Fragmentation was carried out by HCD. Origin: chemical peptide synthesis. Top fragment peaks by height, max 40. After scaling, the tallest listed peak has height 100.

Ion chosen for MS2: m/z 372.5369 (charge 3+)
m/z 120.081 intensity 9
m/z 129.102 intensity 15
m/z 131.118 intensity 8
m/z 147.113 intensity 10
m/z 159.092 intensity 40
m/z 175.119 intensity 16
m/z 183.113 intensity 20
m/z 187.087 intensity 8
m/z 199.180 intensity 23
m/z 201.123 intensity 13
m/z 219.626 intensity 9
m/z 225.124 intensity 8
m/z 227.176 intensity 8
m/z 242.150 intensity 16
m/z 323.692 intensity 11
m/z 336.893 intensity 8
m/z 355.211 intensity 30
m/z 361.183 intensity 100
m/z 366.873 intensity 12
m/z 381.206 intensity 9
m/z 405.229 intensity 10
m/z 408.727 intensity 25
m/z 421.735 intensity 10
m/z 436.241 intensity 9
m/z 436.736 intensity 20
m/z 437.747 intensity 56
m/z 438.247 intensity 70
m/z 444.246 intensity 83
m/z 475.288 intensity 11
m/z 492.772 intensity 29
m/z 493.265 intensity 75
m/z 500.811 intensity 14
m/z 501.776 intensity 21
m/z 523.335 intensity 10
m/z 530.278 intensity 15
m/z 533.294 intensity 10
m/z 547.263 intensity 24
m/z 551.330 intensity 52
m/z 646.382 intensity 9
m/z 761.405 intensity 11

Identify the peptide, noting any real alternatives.
  EVARLWGER (confidence 99%)

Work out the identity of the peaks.
immonium W (159.092); y1 (175.119); a2 (201.123); b4-H2O^2 (219.626); y3 (361.183); y6^2 (408.727); b4-H2O (438.247); y7^2 (444.246); y4 (547.263); b5-H2O (551.330)